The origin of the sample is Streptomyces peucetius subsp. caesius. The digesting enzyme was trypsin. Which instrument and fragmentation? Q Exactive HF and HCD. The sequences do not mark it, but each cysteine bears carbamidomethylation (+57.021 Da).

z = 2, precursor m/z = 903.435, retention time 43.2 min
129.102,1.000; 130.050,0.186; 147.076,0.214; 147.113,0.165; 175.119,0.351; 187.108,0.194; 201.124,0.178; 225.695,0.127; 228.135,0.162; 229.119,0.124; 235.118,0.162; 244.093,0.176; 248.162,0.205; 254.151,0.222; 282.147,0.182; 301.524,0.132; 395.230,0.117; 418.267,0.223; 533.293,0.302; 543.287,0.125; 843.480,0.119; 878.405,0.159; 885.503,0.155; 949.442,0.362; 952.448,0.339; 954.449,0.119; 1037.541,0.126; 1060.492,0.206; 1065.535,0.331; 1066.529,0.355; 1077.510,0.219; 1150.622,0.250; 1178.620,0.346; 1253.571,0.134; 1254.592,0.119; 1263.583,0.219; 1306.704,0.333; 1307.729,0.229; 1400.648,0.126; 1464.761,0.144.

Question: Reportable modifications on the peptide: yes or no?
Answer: Yes, specifically deamidation on N12.

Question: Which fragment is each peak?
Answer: 129.10 = y1-H2O; 147.11 = y1; 187.11 = b2; 418.27 = y4; 533.29 = y5; 878.41 = y8; 949.44 = y9; 1060.49 = y10-NH3; 1077.51 = y10; 1263.58 = y11

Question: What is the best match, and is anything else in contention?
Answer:
- VSIDQWQADTEN[Deamidated]GTLK [near certain, 98%]